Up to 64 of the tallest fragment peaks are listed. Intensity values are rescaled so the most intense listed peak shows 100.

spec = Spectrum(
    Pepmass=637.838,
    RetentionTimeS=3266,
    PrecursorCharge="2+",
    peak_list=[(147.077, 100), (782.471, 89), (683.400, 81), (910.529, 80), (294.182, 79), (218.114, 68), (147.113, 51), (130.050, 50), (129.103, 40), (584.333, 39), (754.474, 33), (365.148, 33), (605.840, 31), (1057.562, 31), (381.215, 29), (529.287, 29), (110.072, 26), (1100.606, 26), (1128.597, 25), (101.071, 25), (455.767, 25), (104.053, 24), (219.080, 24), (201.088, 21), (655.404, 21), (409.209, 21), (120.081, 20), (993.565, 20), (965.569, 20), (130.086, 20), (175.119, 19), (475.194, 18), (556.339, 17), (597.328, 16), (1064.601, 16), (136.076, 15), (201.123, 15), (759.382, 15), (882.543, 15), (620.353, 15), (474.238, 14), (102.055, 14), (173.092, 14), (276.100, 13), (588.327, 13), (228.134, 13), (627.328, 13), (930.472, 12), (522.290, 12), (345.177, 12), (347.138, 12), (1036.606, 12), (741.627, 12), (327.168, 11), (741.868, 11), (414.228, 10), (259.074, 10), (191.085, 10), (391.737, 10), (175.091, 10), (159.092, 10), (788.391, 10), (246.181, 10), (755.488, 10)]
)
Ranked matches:
#1 AWRAVVVQM[Oxidation]AQ	near certain, 99%
Mods: oxidation on M9; Molecular formula: C56H91N17O15S; Calculated mass: 1273.6601 Da; Intensity explained: 63%; Bonds covered: 7 of 10; From protein: Membrane protein MLC1 (Mlc1, Q8VHK5); Position in protein: 372-382; Precursor neutral mass: 1273.661 Da; Order taken from the database: A1-R3, A4-V5
Peaks accounted for: Imm-Q (101.071), Imm-M (104.053), y1-NH3 (130.050), y1 (147.077), Imm-W (159.092), M[Oxidation]A-CO internal (191.085), y2-NH3 (201.088), y2 (218.114), M[Oxidation]A internal (219.080), VQ internal (228.134), QM[Oxidation] internal (276.100), y3-H2O (347.138), y3 (365.148), b7++ (391.737), b3 (414.228), b8++ (455.767), VVQM[Oxidation] internal (474.238), y4-H2O (475.194), b9++ (529.287), a5 (556.339), b5 (584.333), parent-CH4SO++ (605.840), a6 (655.404), b6 (683.400), a7 (754.474), b7 (782.471), b8 (910.529), b9-CH4SO (993.565), b9 (1057.562), b10-CH4SO (1064.601), a10 (1100.606), b10 (1128.597)

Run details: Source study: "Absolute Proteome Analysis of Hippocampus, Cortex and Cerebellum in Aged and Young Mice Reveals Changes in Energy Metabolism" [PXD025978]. The biological source of the sample is Mus musculus. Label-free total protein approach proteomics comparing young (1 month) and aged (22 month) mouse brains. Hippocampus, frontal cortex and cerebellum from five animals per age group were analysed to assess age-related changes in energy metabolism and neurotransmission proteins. Conditions of this sample: strain: C57BL/10J; extract: SDS lysate, MED FASP LysC and trypsin digest. The digesting enzyme was trypsin. Fragmentation by HCD; spectra measured on Q Exactive HF.